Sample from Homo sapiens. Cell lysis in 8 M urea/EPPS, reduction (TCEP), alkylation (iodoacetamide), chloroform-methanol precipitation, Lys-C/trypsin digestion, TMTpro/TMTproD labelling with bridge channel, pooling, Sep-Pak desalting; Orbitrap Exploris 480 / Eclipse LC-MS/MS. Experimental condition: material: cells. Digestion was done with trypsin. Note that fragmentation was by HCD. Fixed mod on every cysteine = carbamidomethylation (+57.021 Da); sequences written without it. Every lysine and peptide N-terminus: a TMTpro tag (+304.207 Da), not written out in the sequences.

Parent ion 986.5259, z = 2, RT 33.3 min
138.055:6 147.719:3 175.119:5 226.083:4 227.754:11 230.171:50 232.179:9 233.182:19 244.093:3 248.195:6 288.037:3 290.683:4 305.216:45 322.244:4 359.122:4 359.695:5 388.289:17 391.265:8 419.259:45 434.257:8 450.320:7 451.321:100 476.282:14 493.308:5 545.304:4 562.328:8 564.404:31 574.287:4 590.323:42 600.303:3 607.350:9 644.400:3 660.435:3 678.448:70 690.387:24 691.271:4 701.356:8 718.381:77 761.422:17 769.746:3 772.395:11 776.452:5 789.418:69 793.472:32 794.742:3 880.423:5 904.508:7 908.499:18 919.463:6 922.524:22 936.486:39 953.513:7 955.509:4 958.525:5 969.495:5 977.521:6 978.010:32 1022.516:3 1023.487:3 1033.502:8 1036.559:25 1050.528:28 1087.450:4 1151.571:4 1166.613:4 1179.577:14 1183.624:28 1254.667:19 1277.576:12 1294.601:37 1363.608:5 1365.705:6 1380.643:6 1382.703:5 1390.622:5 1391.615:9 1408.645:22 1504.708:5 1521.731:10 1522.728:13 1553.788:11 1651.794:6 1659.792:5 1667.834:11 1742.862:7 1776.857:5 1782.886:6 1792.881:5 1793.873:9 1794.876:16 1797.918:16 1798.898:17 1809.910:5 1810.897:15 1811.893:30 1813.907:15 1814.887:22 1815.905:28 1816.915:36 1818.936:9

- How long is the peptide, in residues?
  Length: 12 residues.

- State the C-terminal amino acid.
  Lysine (K).

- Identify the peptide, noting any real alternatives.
  NGNQAFNEDNLK
ID confidence: 0.99

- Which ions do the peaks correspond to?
  226.08 internal NE-H2O, 244.09 internal NE, 305.22 whole tag, 359.12 internal NED, 391.27 a1, 419.26 b1, 451.32 y1, 476.28 b2, 562.33 a3, 564.40 y2, 590.32 b3, 660.44 y3-H2O, 678.45 y3, 690.39 a4, 701.36 b4-NH3, 718.38 b4, 761.42 a5, 772.40 b5-NH3, 776.45 y4-NH3, 789.42 b5, 793.47 y4, 904.51 y5-H2O, 919.46 b6-NH3, 922.52 y5, 936.49 b6, 977.52 parent-H2O++, 978.01 parent-NH3++, 1033.50 b7-NH3, 1036.56 y6, 1050.53 b7, 1151.57 a8, 1166.61 y7-NH3, 1179.58 b8, 1183.62 y7, 1254.67 y8, 1277.58 b9-NH3, 1294.60 b9, 1365.71 y9-NH3, 1380.64 a10, 1390.62 b10-H2O, 1391.62 b10-NH3, 1408.65 b10, 1504.71 b11-NH3, 1521.73 b11, 1522.73 b11 isotope, 1553.79 y11

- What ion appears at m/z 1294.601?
  The ion observed at m/z 1294.601 is b9. It represents the first 9 residues (NGNQAFNED), charge 1+.

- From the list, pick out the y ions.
  y1, y2, y3, y4, y5, y6, y7, y8 and y11.

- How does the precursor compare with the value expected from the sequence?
  The mass error is +3.3 ppm, as the calculated m/z is 986.5226.

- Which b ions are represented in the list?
  b1, b2, b3, b4, b5, b6, b7, b8, b9, b10 and b11.